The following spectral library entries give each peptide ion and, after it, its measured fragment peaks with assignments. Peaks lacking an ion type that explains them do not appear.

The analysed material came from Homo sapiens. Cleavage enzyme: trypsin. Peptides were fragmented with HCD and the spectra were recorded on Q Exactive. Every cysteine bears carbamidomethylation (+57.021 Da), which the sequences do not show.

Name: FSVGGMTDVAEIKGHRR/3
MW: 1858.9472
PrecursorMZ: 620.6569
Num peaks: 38
104.053 1 immonium M
110.071 3 immonium H
112.087 1 immonium R-NH3
120.081 42 immonium F
129.102 6 int(VG-CO)
157.097 1 int(VG)
159.113 5 int(SV-CO)
175.119 10 y1
187.108 2 int(SV)
207.113 19 a2
214.118 1 int(VGG)
217.097 7 b2-H2O
235.107 14 b2
316.165 4 b3-H2O
483.782 2 y8++
508.272 2 y4-NH3
509.596 3 y14+++
524.803 1 y9-NH3++
525.302 2 y4
533.316 19 y9++
590.829 4 y10++
636.364 1 y5-NH3
641.353 12 y11++
706.873 5 y12++
726.379 1 y13-H2O++
726.873 3 y13-NH3++
735.383 22 y13++
754.888 5 y14-H2O++
755.384 10 y14-NH3++
763.893 100 y14++
766.480 2 y6
804.415 2 y15-H2O++
804.920 4 y15-NH3++
813.428 46 y15++
847.938 3 y16-H2O++
848.438 3 y16-NH3++
856.944 27 y16++
949.533 2 y8-NH3
Est. probability: 99%